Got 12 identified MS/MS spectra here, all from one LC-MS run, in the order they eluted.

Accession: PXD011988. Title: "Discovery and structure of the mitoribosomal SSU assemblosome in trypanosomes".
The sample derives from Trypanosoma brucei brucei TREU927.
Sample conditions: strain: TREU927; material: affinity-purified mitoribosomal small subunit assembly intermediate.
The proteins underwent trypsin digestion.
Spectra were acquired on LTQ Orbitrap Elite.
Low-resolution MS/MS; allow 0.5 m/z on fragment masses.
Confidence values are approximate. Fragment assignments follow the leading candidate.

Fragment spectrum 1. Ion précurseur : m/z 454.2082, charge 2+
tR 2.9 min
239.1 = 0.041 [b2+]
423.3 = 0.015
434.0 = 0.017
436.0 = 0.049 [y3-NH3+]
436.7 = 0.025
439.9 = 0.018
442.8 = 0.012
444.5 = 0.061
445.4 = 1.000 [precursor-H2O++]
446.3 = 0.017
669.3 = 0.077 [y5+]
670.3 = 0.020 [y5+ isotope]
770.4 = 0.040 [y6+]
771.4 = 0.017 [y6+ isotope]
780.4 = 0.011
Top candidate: HTSEMFR
Certainty: 90%
Formula: C38H58N12O12S
Monoisotopic mass: 906.4018 Da
Error: +0.1 ppm
Explained intensity: 88%

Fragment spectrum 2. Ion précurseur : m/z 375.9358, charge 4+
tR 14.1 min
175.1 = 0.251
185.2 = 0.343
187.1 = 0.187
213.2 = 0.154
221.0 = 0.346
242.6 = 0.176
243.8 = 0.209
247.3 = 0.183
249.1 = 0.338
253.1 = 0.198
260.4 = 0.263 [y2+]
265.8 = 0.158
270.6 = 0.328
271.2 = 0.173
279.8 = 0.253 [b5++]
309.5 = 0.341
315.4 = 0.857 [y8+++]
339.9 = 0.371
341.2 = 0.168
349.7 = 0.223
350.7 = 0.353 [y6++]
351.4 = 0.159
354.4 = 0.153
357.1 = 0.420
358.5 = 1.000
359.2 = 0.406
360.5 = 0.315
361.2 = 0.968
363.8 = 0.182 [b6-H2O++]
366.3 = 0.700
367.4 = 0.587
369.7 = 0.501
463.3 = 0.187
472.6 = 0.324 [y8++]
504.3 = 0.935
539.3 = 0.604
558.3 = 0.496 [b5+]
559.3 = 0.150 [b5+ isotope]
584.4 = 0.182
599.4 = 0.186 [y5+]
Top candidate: VHYTGWGTDSHLK
Certainty: 98%
Formula: C68H97N19O20
Monoisotopic mass: 1499.7157 Da
Error: -1.1 ppm
Explained intensity: 21%

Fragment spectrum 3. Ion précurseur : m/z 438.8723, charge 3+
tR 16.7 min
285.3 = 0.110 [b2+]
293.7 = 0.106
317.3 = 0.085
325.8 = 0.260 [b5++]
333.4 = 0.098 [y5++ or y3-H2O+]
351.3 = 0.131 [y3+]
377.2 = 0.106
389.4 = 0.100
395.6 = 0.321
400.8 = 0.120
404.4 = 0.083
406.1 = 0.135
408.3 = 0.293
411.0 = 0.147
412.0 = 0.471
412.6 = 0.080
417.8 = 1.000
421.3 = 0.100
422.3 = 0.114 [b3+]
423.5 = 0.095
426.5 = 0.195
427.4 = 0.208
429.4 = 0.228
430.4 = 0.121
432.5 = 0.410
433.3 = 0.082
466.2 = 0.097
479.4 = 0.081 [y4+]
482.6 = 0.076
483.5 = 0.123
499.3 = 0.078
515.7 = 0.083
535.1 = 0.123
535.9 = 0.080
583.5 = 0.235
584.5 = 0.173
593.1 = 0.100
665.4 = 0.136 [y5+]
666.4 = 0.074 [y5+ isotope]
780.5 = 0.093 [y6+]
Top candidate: M[Oxidation]HHLDWQFGK
Certainty: 99%
Formula: C60H83N17O15S
Monoisotopic mass: 1313.5975 Da
Error: -1.9 ppm
Explained intensity: 16%

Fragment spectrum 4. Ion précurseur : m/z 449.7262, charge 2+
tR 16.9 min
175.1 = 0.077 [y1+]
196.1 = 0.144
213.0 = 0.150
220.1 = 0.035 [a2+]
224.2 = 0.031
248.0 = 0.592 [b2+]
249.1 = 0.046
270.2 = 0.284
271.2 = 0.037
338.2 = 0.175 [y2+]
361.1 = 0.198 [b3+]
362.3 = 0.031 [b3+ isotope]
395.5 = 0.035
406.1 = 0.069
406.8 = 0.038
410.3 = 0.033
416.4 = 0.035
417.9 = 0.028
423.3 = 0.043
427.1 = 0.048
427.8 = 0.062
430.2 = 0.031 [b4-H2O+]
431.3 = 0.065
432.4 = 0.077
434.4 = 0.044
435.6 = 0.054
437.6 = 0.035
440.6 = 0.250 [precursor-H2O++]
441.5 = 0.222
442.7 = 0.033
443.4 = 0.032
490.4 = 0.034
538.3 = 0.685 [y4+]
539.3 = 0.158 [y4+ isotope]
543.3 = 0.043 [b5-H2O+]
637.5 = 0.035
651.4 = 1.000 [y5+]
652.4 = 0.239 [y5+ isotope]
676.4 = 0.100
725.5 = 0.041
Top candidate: SC[Carbamidomethyl]LSIYR
Certainty: 99%
Formula: C38H63N11O12S
Monoisotopic mass: 897.4378 Da
Error: +0.0 ppm
Explained intensity: 65%

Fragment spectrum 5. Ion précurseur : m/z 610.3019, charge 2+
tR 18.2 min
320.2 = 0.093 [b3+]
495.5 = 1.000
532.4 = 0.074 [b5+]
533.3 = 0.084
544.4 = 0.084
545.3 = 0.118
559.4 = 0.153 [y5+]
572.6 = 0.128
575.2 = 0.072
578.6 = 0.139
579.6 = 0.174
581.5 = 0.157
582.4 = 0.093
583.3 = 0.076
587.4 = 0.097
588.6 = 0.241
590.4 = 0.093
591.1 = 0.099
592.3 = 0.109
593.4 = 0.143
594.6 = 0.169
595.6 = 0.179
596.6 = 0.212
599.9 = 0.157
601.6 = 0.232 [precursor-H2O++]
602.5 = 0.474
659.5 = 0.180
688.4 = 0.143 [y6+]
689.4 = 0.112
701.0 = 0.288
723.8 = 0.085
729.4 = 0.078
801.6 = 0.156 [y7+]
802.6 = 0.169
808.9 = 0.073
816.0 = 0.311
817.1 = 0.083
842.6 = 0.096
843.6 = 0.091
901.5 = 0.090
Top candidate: M[Oxidation]GDVLEINNAK
Certainty: 90%
Formula: C50H86N14O19S
Monoisotopic mass: 1218.5914 Da
Error: -1.8 ppm
Explained intensity: 13%

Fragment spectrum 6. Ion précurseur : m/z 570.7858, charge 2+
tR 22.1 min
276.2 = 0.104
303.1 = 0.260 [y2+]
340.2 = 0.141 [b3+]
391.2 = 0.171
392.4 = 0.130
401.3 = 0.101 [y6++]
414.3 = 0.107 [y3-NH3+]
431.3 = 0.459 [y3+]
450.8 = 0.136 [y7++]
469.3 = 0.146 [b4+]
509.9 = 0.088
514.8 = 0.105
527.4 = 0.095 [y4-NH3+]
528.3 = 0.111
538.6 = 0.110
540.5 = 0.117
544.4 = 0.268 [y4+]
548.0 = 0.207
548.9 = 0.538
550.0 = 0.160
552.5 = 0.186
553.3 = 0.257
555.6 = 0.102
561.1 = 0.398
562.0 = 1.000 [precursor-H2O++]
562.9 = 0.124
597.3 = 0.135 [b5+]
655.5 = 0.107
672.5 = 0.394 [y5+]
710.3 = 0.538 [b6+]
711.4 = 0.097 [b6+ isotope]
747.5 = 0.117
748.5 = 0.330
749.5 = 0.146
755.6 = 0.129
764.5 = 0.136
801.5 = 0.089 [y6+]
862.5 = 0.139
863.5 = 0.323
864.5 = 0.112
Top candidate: [Gln->pyro-Glu]-QEVEQLQQR
Certainty: 99%
Formula: C47H77N15O18
Monoisotopic mass: 1139.5571 Da
Error: -0.0 ppm
Explained intensity: 47%

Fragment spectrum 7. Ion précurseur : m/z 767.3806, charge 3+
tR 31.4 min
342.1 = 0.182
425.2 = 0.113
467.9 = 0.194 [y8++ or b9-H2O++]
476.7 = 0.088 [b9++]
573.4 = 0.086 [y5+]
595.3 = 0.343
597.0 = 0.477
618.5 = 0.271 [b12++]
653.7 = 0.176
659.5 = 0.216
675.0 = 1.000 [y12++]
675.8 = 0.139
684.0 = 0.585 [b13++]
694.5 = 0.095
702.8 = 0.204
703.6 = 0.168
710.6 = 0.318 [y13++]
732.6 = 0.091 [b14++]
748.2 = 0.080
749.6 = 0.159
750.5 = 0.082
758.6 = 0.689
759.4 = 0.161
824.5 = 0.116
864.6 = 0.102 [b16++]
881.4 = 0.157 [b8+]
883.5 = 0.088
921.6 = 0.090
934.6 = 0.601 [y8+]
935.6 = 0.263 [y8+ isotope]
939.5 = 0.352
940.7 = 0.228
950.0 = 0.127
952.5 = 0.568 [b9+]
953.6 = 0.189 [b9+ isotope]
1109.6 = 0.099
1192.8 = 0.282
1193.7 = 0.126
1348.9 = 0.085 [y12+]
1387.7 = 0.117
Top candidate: KHNSSDIVAPADMPTYAVVER
Certainty: 90%
Formula: C99H158N28O33S
Monoisotopic mass: 2299.1267 Da
Error: -2.9 ppm
Explained intensity: 48%

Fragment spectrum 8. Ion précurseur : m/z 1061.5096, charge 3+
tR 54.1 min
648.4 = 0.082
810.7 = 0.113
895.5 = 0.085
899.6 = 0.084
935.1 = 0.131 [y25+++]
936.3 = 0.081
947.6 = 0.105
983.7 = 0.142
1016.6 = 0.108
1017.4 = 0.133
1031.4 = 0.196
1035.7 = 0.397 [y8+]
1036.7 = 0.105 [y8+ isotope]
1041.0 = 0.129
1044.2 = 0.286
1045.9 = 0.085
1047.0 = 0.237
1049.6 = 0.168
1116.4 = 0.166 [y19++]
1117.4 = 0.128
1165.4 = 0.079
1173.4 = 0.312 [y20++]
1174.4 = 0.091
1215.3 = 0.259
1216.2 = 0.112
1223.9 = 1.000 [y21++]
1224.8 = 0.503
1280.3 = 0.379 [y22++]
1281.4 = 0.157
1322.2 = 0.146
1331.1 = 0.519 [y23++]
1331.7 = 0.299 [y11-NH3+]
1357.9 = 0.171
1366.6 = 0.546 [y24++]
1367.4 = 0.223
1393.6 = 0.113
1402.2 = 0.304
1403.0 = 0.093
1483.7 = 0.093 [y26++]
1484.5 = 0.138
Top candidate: GC[Carbamidomethyl]YAATITNTVELDHMGSIIPKDEYEVR
Certainty: 90%
Formula: C137H216N36O47S2
Monoisotopic mass: 3181.5060 Da
Error: +0.3 ppm
Explained intensity: 46%

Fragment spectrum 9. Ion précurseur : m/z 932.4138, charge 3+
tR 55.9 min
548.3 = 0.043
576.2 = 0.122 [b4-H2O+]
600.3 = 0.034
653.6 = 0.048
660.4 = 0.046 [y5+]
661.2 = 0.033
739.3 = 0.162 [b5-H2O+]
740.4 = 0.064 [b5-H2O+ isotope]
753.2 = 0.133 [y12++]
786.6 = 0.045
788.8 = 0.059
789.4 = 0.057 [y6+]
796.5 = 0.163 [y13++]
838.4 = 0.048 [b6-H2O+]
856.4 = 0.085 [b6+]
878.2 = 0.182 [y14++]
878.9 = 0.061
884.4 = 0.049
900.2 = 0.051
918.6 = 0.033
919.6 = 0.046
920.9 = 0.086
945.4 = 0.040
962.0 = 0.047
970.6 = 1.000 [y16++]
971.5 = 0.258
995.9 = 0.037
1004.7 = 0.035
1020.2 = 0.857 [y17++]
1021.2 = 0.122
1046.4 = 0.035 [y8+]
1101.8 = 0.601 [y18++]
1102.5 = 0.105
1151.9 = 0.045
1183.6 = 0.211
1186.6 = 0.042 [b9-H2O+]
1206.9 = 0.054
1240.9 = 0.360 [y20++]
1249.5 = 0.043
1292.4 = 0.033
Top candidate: EWDYYVGQYSAQMKQEEDEIQR
Certainty: 99%
Formula: C122H175N31O43S
Monoisotopic mass: 2794.2181 Da
Error: +0.5 ppm
Explained intensity: 71%

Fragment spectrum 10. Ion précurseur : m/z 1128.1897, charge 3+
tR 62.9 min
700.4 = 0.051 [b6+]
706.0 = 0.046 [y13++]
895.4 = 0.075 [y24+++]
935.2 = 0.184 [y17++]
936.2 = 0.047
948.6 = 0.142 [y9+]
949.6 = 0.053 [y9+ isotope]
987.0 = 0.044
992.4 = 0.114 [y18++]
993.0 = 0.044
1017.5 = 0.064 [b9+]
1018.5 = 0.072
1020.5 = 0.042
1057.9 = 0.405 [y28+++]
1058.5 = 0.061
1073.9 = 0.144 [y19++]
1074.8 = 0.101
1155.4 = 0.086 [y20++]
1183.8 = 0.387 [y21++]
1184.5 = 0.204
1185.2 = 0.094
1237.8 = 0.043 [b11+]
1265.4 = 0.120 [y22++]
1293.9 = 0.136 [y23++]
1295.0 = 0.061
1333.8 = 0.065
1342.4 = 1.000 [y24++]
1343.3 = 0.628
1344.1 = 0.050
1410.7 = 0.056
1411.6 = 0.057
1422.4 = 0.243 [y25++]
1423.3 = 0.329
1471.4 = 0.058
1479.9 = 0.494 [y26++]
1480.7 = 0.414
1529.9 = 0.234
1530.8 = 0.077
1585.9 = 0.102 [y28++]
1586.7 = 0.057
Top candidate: IVLVDC[Carbamidomethyl]PGYGYYNPMETPHLDAENAVASMR
Certainty: 90%
Formula: C148H224N38O47S3
Monoisotopic mass: 3381.5468 Da
Error: +0.1 ppm
Explained intensity: 58%

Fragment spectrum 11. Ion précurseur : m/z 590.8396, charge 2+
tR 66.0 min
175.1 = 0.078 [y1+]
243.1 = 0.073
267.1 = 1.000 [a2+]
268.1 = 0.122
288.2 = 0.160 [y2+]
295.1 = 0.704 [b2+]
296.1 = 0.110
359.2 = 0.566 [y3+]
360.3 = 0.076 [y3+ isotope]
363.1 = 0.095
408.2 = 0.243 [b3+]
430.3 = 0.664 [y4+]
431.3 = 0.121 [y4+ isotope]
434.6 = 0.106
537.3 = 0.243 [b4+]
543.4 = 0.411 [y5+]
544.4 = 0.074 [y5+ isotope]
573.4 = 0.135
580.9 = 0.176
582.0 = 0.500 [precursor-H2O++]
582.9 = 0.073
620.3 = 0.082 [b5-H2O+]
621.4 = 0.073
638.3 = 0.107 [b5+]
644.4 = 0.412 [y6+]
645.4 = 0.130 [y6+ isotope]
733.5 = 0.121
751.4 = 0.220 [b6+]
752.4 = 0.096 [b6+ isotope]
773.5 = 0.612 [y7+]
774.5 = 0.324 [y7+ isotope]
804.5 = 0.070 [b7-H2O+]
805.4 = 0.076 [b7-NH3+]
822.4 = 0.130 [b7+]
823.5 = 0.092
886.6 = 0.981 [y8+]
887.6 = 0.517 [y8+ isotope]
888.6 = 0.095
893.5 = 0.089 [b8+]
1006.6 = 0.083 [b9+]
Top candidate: FFLETLAALR
Certainty: 99%
Formula: C57H89N13O14
Monoisotopic mass: 1179.6652 Da
Error: -0.5 ppm
Explained intensity: 87%

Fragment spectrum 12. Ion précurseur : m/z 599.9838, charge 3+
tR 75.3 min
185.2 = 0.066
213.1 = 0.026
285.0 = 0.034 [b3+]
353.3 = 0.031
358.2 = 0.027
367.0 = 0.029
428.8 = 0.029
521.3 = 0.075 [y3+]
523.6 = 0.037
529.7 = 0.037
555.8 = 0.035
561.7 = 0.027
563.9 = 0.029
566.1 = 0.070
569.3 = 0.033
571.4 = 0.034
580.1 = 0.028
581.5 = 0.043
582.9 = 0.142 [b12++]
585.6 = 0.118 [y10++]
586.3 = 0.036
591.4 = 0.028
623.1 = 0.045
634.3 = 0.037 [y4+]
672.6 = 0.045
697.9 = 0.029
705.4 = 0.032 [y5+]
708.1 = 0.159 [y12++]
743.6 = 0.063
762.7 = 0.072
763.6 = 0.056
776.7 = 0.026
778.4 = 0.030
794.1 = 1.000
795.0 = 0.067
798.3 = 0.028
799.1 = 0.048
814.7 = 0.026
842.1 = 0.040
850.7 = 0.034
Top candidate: GLNVEDPAILAALC[Carbamidomethyl]WR
Certainty: 99%
Formula: C80H128N22O23S
Monoisotopic mass: 1796.9243 Da
Error: +2.9 ppm
Explained intensity: 21%